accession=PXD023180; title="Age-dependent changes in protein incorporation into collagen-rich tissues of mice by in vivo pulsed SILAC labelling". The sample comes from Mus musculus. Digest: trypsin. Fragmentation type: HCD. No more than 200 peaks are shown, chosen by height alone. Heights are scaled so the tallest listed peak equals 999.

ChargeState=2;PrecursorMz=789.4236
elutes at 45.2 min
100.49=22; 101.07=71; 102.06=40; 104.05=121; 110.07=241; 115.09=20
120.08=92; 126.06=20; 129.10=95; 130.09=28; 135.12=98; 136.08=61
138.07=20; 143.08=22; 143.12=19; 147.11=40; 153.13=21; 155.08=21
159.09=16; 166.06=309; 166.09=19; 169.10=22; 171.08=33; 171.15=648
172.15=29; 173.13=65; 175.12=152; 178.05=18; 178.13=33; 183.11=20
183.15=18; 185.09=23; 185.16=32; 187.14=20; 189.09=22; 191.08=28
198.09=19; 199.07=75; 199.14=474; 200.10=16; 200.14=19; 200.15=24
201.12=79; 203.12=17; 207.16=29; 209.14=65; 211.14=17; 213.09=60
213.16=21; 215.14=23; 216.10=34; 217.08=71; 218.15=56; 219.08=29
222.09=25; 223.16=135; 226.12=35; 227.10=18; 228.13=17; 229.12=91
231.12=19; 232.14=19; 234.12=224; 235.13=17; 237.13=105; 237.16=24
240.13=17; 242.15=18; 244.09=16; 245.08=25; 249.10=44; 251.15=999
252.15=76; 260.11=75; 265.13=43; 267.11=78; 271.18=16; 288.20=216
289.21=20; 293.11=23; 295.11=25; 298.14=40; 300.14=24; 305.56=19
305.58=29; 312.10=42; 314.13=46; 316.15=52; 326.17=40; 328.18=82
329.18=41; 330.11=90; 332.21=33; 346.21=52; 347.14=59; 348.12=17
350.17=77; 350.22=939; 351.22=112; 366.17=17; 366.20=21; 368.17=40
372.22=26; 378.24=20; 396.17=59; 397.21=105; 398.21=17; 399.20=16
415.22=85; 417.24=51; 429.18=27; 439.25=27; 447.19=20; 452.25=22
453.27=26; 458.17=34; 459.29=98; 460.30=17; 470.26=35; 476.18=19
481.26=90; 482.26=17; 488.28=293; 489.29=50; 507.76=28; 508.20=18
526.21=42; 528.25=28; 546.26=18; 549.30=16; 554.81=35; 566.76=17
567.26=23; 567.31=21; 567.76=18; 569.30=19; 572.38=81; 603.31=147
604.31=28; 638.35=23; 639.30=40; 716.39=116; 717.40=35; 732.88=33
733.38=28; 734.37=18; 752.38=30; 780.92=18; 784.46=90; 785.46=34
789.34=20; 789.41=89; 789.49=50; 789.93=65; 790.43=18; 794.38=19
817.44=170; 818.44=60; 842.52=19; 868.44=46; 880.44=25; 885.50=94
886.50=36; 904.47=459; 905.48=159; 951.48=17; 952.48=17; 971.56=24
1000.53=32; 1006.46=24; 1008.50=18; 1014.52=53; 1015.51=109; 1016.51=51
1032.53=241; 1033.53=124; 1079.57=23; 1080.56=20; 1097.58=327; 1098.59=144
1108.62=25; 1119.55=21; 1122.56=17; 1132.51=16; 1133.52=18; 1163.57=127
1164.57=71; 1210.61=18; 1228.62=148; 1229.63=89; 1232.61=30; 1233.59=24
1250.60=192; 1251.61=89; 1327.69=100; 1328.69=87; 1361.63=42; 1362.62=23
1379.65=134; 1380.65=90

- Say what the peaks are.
  147.11 y1 +K | 218.15 y2 +A | 346.21 y3 +Q | 459.29 y4 +L | 572.38 y5 +I | 784.46 y7 +PD | 885.50 y8 +T | 1000.53 y9 +D | 1097.58 y10 +P | 549.30 y10++ | 1228.62 y11 +M | 1327.69 y12 +V | 732.88 y13++ +H | 251.15 b2 +IH | 350.22 b3 +V | 481.26 b4 +M | 794.38 b7 +PDT | 1006.46 b9 +PD | 1119.55 b10 +I | 129.10 y1-H2O | 130.09 y1-NH3 | 200.14 y2-H2O | 201.12 y2-NH3 | 329.18 y3-NH3 | 1079.57 y10-H2O | 1080.56 y10-NH3 | 1210.61 y11-H2O | 332.21 b3-H2O | 223.16 a2 | 453.27 a4 | 314.13 int. PDT | 326.17 int. PDI | 368.17 int. HVM | 439.25 int. PDIL | 470.26 int. DILQ | 526.21 int. PDTPD | 567.31 int. PDILQ | 638.35 int. PDILQA | 639.30 int. PDTPDI | 101.07 Q immonium | 104.05 M immonium | 110.07 H immonium | 252.15 b2 13C | 351.22 b3 13C | 460.30 y4 13C | 482.26 b4 13C | 733.38 y13++ 13C | 785.46 y7 13C | 1098.59 y10 13C | 1229.63 y11 13C | 1328.69 y12 13C

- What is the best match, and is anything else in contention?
  IHVMPDTPDILQAK, confident, 99%
Probable second peptide in the scan: VVESMQSTLDAEIR, 2+, precursor 789.40. Ions: 175.12 y1 | 199.14 b2 | 288.20 y2 | 328.18 b3 | 415.22 b4 | 417.24 y3 | 488.28 y4 | 546.26 b5 | 603.31 y5 | 716.39 y6 | 817.44 y7 | 904.47 y8 | 1032.53 y9 | 1163.57 y10 | 1250.60 y11 | 1379.65 y12